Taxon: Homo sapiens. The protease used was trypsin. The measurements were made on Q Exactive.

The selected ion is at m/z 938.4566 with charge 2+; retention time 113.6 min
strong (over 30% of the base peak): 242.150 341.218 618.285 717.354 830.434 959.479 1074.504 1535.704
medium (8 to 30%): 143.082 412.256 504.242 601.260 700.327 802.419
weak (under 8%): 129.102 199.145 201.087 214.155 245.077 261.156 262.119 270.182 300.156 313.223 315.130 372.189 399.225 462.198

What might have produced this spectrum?
(+43.01)-VVVAENFDEIVNNENK [0.90]

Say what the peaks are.
y1-H2O+ 129.102
b1+ 143.082
int. VV 199.145
int. AE 201.087
a2+ 214.155
b2+ 242.150
int. DE 245.077
y2+ 261.156
int. NF 262.119
int. VVA 270.182
int. VAE 300.156
a3+ 313.223
int. AEN 315.130
b3+ 341.218
y3-H2O+ 372.189
int. VVAE 399.225
b4+ 412.256
int. AENF 462.198
y4+ 504.242
y5-NH3+ 601.260
y5+ 618.285
y6-NH3+ 700.327
y6+ 717.354
y7+ 830.434
y8+ 959.479
y9+ 1074.504
y13+ 1535.704

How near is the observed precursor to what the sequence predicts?
-1.3 ppm, based on a calculated m/z of 938.4578.

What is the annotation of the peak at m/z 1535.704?
m/z 1535.704 is due to y13+, that is, the last 13 residues (AENFDEIVNNENK), charge 1+.

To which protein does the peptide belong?
Protein disulfide-isomerase A3 (PDIA3, P30101), residues 380 to 395.

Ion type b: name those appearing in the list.
b1, b2, b3 and b4.